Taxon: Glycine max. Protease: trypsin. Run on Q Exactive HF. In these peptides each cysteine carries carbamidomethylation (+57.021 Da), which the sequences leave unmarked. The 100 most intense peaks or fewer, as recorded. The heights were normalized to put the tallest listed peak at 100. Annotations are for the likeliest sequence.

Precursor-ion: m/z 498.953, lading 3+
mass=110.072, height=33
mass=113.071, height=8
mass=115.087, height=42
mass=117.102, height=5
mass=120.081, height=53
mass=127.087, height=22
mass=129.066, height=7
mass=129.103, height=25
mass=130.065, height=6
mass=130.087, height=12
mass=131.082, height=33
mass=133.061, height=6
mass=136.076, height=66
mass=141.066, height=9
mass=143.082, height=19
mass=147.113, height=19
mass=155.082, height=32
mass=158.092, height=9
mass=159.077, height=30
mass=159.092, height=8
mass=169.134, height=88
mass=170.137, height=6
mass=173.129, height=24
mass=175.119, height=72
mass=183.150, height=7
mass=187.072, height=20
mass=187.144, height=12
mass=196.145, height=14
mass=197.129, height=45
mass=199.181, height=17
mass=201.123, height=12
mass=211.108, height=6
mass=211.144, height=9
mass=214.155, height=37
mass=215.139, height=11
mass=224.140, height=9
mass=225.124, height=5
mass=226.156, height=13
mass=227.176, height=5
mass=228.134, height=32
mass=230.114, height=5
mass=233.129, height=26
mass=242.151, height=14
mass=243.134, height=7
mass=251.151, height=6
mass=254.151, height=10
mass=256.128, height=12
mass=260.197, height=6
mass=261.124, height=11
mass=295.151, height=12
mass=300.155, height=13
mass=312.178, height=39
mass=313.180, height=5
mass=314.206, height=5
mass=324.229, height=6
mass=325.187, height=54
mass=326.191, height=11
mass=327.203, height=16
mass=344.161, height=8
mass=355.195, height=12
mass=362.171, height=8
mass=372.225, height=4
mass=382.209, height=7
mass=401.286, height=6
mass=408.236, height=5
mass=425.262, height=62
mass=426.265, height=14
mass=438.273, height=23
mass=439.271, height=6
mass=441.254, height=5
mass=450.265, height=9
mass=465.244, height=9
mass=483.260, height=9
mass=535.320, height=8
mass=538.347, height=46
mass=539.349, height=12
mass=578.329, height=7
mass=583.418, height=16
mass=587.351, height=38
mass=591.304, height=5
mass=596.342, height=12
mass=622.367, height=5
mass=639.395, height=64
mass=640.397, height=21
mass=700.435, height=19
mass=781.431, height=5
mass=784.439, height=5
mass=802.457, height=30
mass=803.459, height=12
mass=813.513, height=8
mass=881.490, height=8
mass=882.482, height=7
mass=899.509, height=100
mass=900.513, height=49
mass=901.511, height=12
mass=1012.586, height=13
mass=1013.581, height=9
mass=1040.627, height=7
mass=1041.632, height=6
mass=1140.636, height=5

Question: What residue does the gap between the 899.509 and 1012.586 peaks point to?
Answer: The distance between the peaks is 113.077, which fits the residue mass of leucine or isoleucine (L/I), 113.084.

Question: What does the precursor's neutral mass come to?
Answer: 1493.837 Da, i.e. (m/z − 1.00728) × 3.

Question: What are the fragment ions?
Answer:
110.072 → H immonium
127.087 → int GP-CO
131.082 → a2
136.076 → Y immonium
141.066 → b2-H2O
155.082 → int GP
158.092 → y1-NH3
159.077 → b2
169.134 → int PV-CO
170.137 → int PV-CO M+1
175.119 → y1
183.150 → int LP-CO
187.144 → int TL-CO
197.129 → int PV
199.181 → int LL-CO
211.144 → int LP
214.155 → int QL-CO
215.139 → int TL
227.176 → int LL
228.134 → a3
233.129 → int PY-CO
242.151 → int QL
251.151 → int LH
254.151 → int GPV
256.128 → b3
261.124 → int PY
295.151 → y2-NH3
312.178 → y2
313.180 → y2 M+1
325.187 → int PVQ
326.191 → int PVQ M+1
327.203 → a4
344.161 → int PYT-H2O
355.195 → b4
362.171 → int PYT
382.209 → int GPVQ
408.236 → y3-NH3
425.262 → y3
426.265 → y3 M+1
438.273 → int PVQL
441.254 → y7-H2O^2+
465.244 → b5-H2O
483.260 → b5
538.347 → y4
539.349 → y4 M+1
578.329 → b6-H2O
596.342 → b6
622.367 → y5-NH3
639.395 → y5
640.397 → y5 M+1
802.457 → y6
803.459 → y6 M+1
882.482 → y7-NH3
899.509 → y7
900.513 → y7 M+1
901.511 → y7 M+2
1012.586 → y8
1013.581 → y8 M+1

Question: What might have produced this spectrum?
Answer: TGPVQLPYTLLHR (firm)